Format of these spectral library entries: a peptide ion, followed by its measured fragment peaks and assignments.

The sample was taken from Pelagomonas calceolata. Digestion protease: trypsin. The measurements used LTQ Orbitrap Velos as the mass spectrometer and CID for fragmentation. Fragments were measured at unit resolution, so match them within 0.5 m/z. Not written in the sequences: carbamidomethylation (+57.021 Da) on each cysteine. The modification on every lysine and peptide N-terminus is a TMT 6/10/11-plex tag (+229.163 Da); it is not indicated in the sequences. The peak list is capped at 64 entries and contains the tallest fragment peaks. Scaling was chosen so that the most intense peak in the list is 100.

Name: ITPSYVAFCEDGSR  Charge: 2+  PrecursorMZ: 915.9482
315.21 18 a1
319.10 54 y3
343.19 34 b1
376.19 5
400.22 17
434.13 12 y4
444.30 45 b2
628.39 7 b4
706.23 6 y6-NH3
723.29 10 y6
725.45 7
734.53 6
763.47 10 a5
791.48 33 b5
792.66 12 b5 iso1
833.67 6
852.79 5
862.52 14 a6
870.75 30
880.43 5
885.32 10
886.26 9
890.75 13
941.41 26 y8
942.36 10 y8 iso1
961.58 22 b7
962.62 9 b7 iso1
1040.51 14 y9
1041.46 6 y9 iso1
1104.70 8
1108.60 14 b8
1109.68 11 b8 iso1
1167.92 5
1203.58 9 y10
1204.65 5 y10 iso1
1268.59 7 b9
1290.59 7 y11
1291.57 5 y11 iso1
1369.66 6 y12-H2O
1370.59 5
1387.62 100 y12
1388.64 56 y12 iso1
1389.63 11
1397.69 12 b10
1398.68 6 b10 iso1
1444.68 10
1445.65 9
1468.74 6
1471.67 7 y13-NH3
1488.67 53 y13
1489.67 41 y13 iso1
1490.89 11
1512.73 62 b11
1513.73 32 b11 iso1
1514.69 9
1601.82 6
1602.84 7
1656.69 8 b13
1672.74 10
1673.75 28
1674.77 24
1675.78 14
1676.77 15
1677.80 5
Assignment confidence: 0.99

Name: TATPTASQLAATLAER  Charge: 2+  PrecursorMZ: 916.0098
303.10 6 a1
331.17 15 b1
358.19 6 y3-NH3
374.21 8 a2
378.00 4
402.23 23 b2
403.37 5 b2 iso1
459.28 12
475.25 10 a3
485.28 10 b3-H2O
503.26 48 b3
504.17 11 b3 iso1
550.78 14
586.57 10
589.39 7 y5
657.43 4
660.36 7 y6
663.33 4
683.40 5 b5-H2O
701.38 6 b5
731.37 12 y7
732.38 6 y7 iso1
763.98 6
772.43 11 b6
844.48 10 y8
859.53 7 b7
872.18 6
876.65 7
884.20 5
885.31 22
972.65 6 y9
987.63 13 b8
1059.60 18 y10
1060.58 9 y10 iso1
1100.64 7 b9
1130.66 16 y11
1131.75 5 y11 iso1
1171.69 10 b10
1172.67 4 b10 iso1
1231.62 6 y12
1242.70 8 b11
1243.69 4 b11 iso1
1284.65 7
1310.74 6 y13-H2O
1311.80 6 y13-H2O iso1
1328.70 100 y13
1329.72 71 y13 iso1
1330.70 11
1385.74 6
1429.83 24 y14
1430.83 13 y14 iso1
1500.76 20 y15
1501.83 14 y15 iso1
1601.84 9
1602.74 5
1638.83 7 b15-H2O
1656.91 11 b15
1657.77 10 b15 iso1
1672.90 9
1673.88 19
1674.83 17
1675.86 12
1676.86 12
1677.75 6
Assignment confidence: 0.99

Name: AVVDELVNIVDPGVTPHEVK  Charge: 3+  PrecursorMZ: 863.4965
329.22 9
371.25 7 y4^2+
376.28 13 y1
420.00 8 y5^2+
442.36 11
463.36 6
475.37 8 y2
478.52 10 b7^2+
513.47 9
570.41 22
571.42 8
588.20 8
592.05 15 b9^2+
597.25 100 y9^2+
598.87 8
604.48 11 y3
614.46 20 b4
615.26 7
655.49 9
678.96 17
683.65 41
684.70 7
734.73 7
741.58 5 y4
742.55 6
743.27 16
743.88 78
757.56 16
758.57 6
767.78 8
773.56 6
838.62 28 y5
839.64 7 y5 iso1
893.71 7
917.67 7
918.49 5
939.69 15 y6
940.64 6 y6 iso1
954.46 7
955.27 53
956.76 7
1038.68 6 y7
1040.01 19
1069.74 10 b8
1070.75 7 b8 iso1
1075.43 12
1105.83 9
1106.90 11
1107.89 8
1131.87 11
1132.80 10
1160.54 5
1182.83 9 b9
1192.81 16 y9
1193.88 13 y9 iso1
1216.89 7
1218.20 34
1281.94 6 b10
1282.90 5 b10 iso1
1307.81 8 y10
1365.90 6
1396.91 27 b11
1397.92 21 b11 iso1
1398.94 9
Assignment confidence: 0.99